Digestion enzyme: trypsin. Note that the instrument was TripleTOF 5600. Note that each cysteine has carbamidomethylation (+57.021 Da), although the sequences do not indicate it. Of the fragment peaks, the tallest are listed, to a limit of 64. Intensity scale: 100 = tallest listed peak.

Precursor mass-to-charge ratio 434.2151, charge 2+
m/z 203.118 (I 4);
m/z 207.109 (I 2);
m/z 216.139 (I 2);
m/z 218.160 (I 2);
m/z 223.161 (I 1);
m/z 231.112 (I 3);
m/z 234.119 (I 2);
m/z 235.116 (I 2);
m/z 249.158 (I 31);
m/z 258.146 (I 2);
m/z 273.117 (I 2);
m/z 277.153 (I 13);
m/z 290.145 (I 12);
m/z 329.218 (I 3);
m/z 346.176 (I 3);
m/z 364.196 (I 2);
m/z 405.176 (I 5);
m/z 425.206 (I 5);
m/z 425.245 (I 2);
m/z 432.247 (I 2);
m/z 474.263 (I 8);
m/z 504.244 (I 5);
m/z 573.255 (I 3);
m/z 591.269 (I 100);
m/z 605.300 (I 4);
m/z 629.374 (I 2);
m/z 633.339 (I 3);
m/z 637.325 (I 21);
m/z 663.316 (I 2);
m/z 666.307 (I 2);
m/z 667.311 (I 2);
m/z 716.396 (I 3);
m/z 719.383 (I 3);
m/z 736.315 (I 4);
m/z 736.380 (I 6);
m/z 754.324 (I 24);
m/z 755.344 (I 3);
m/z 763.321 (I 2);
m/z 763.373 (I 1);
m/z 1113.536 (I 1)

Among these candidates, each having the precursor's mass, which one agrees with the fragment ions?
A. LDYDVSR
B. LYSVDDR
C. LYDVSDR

B, LYSVDDR.

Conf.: near certain, 99%
Fragment assignments: 249.158 (a2); 273.117 (y2-NH3); 277.153 (b2); 290.145 (y2); 346.176 (b3-H2O); 405.176 (y3); 425.206 (prec-H2O 2+); 504.244 (y4); 573.255 (y5-H2O); 591.269 (y5); 736.315 (y6-H2O); 754.324 (y6)